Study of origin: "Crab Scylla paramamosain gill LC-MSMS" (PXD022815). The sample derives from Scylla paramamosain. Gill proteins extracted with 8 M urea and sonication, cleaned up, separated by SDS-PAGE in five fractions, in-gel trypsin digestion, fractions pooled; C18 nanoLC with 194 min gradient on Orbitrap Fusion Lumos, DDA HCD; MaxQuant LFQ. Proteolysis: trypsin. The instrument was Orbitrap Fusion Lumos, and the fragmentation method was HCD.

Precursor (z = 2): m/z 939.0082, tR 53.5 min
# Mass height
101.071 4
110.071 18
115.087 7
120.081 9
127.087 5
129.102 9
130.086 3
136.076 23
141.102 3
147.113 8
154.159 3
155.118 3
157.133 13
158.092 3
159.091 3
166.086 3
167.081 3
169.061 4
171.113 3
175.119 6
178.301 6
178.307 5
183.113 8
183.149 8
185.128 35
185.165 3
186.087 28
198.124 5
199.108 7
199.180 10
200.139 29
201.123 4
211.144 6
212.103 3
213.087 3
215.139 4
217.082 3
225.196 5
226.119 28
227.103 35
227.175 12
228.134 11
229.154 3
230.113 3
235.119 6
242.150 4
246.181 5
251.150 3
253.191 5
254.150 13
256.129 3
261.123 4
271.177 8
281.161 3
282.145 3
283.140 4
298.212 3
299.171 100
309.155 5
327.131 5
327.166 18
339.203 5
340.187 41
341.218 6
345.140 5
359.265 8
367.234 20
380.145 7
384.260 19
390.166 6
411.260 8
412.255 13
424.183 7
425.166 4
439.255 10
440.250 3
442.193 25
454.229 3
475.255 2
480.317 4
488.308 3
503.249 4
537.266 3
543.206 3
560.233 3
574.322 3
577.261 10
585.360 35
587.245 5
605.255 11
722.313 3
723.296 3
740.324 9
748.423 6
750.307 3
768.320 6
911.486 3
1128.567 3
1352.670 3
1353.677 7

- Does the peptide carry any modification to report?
  Negative.

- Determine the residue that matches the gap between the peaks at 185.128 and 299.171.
  The separation is 114.043, consistent with asparagine (N) at residue mass 114.043.

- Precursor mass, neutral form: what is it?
  Neutral mass: 1876.002 Da; formula: (m/z − 1.00728) × 2.

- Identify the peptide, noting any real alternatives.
  1) IANILPQTDYYPELVK | 0.99

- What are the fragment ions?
  101.071: Imm-Q
129.102: y1-H2O
130.086: y1-NH3
136.076: Imm-Y
147.113: y1
157.133: a2
185.128: b2
229.154: y2-NH3
246.181: y2
271.177: a3
281.161: b3-H2O
282.145: b3-NH3
299.171: b3
309.155: internal PQT-H2O
327.131: internal QTD-H2O
327.166: internal PQT
339.203: internal LPQ
340.187: internal PEL
341.218: internal NIL
345.140: internal QTD
359.265: y3
380.145: internal TDY
384.260: a4
390.166: internal YPE
412.255: b4
439.255: internal PELV
440.250: internal LPQT
442.193: internal PQTD
488.308: y4
503.249: internal YPEL
543.206: internal TDYY
585.360: y5
605.255: internal PQTDY
748.423: y6
768.320: internal PQTDYY
911.486: y7
1352.670: y11

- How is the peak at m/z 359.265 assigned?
  The annotation at m/z 359.265 is y3, which stands for the last 3 residues (LVK), charge 1+.

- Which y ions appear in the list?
  y1, y2, y3, y4, y5, y6, y7 and y11.